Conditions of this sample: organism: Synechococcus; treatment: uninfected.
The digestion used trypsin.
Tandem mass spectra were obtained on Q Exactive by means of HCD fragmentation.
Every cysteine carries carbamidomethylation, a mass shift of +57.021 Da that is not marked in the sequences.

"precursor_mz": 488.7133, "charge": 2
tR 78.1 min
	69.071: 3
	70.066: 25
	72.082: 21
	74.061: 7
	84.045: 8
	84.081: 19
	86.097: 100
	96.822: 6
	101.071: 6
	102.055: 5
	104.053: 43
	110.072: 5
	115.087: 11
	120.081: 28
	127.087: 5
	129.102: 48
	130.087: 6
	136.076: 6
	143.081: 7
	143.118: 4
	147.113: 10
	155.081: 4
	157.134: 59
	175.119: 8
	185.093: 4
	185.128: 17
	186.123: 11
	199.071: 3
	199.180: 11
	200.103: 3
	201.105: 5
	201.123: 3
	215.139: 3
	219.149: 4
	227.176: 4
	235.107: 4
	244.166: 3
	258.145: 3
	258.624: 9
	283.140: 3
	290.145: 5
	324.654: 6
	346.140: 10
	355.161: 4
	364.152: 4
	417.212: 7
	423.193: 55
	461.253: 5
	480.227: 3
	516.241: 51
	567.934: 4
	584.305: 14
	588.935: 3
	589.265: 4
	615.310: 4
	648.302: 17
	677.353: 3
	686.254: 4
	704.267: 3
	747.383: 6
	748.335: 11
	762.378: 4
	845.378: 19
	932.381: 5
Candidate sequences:
1. MPGDDWQK [0.98]
Modified residues: none; Chemical formula: C42H61N11O14S; Intensity explained: 34%; Backbone bonds with an ion: 4 of 7
Fragment matches:
	69.071: 3 "?"
	70.066: 25 "imm. P"
	72.082: 21 "?"
	74.061: 7 "?"
	84.045: 8 "imm. Q-NH3"
	84.081: 19 "imm. K-NH3"
	86.097: 100 "?"
	96.822: 6 "?"
	101.071: 6 "imm. Q"
	102.055: 5 "?"
	104.053: 43 "imm. M"
	110.072: 5 "?"
	115.087: 11 "?"
	120.081: 28 "?"
	127.087: 5 "?"
	129.102: 48 "y1-H2O"
	130.087: 6 "y1-NH3"
	136.076: 6 "?"
	143.081: 7 "?"
	143.118: 4 "?"
	147.113: 10 "y1"
	155.081: 4 "?"
	157.134: 59 "?"
	175.119: 8 "?"
	185.093: 4 "?"
	185.128: 17 "?"
	186.123: 11 "?"
	199.071: 3 "?"
	199.180: 11 "?"
	200.103: 3 "?"
	201.105: 5 "a2"
	201.123: 3 "?"
	215.139: 3 "?"
	219.149: 4 "?"
	227.176: 4 "?"
	235.107: 4 "?"
	244.166: 3 "?"
	258.145: 3 "y2-NH3"
	258.624: 9 "?"
	283.140: 3 "?"
	290.145: 5 "?"
	324.654: 6 "?"
	346.140: 10 "?"
	355.161: 4 "?"
	364.152: 4 "?"
	417.212: 7 "?"
	423.193: 55 "y7^2+"
	461.253: 5 "y3"
	480.227: 3 "?"
	516.241: 51 "?"
	567.934: 4 "?"
	584.305: 14 "?"
	588.935: 3 "?"
	589.265: 4 "?"
	615.310: 4 "?"
	648.302: 17 "?"
	677.353: 3 "?"
	686.254: 4 "?"
	704.267: 3 "?"
	747.383: 6 "?"
	748.335: 11 "y6"
	762.378: 4 "?"
	845.378: 19 "y7"
	932.381: 5 "?"